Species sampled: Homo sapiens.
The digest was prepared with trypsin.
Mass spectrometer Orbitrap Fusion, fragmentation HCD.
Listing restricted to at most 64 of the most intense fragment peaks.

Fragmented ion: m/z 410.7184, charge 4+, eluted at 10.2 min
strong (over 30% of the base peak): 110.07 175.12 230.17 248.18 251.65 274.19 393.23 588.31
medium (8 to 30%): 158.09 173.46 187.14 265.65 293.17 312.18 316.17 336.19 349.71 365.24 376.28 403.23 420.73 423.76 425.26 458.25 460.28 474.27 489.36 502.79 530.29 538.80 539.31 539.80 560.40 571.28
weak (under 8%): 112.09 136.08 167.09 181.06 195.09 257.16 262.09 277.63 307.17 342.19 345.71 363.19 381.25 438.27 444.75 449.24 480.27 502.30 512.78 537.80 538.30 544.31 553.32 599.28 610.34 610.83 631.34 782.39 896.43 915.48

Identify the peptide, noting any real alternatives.
[+229.1629]-YHTINGHNAEVR (confidence 0.99)

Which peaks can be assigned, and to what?
y1 at 175.12 | y2 at 274.19 | y3 at 403.23 | y4 at 474.27 | y5 at 588.31 | y6 2+ at 363.19 | y7 at 782.39 | y8 at 896.43 | b1 at 393.23 | b2 at 530.29 | b2 2+ at 265.65 | b3 at 631.34 | b3 2+ at 316.17 | b6 at 915.48 | b6 2+ at 458.25 | y1-NH3 at 158.09 | y2-NH3 at 257.16 | y5-NH3 at 571.28 | b3-H2O 2+ at 307.17 | b5-H2O 2+ at 420.73 | b6-H2O 2+ at 449.24 | a1 at 365.24 | a2 at 502.30 | int GH-CO at 167.09 | int GH at 195.09 | Imm-H at 110.07 | Imm-R-NH3 at 112.09 | Imm-Y at 136.08 | cleaved tag at 230.17

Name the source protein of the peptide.
Heterogeneous nuclear ribonucleoproteins A2/B1 (HNRNPA2B1, P22626), residues 174 to 185.

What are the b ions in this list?
b1, b2, b3 and b6.

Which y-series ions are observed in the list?
y1, y2, y3, y4, y5, y6, y7 and y8.